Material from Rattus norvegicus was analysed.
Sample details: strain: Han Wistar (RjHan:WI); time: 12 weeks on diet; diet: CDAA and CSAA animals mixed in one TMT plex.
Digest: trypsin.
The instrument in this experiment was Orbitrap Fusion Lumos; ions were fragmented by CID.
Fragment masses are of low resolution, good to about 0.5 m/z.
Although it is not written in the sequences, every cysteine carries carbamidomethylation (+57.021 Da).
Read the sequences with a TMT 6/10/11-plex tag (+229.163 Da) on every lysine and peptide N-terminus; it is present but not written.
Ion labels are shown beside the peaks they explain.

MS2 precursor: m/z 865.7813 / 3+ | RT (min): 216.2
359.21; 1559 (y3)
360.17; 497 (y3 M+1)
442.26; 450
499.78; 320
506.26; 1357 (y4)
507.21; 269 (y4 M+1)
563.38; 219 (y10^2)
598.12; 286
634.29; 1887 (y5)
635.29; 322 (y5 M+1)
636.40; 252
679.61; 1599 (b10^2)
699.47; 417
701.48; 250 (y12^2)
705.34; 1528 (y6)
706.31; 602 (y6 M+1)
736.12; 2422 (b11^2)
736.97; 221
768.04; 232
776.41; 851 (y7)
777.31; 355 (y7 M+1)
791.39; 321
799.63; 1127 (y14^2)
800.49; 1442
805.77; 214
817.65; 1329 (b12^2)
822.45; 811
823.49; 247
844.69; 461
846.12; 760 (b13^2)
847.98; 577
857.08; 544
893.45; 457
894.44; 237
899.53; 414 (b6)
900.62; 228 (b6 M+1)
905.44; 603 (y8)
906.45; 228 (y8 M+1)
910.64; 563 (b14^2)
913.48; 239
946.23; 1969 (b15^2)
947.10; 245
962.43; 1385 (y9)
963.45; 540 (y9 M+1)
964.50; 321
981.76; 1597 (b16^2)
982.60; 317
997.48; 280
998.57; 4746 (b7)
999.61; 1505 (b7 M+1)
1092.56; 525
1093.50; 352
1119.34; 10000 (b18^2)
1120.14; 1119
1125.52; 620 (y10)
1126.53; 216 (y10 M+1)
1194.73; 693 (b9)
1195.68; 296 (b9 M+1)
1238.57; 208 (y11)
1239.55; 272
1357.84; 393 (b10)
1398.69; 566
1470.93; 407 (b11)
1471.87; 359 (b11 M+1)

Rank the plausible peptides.
* LAEELNVPVYLYGEAAQM(+15.99)PSR (prob. 0.99)

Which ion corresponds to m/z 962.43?
m/z 962.43 is identified as y9, representing the last 9 residues (GEAAQMPSR), charge 1+.

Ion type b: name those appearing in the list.
b6, b7, b9, b10, b11, b12, b13, b14, b15, b16 and b18.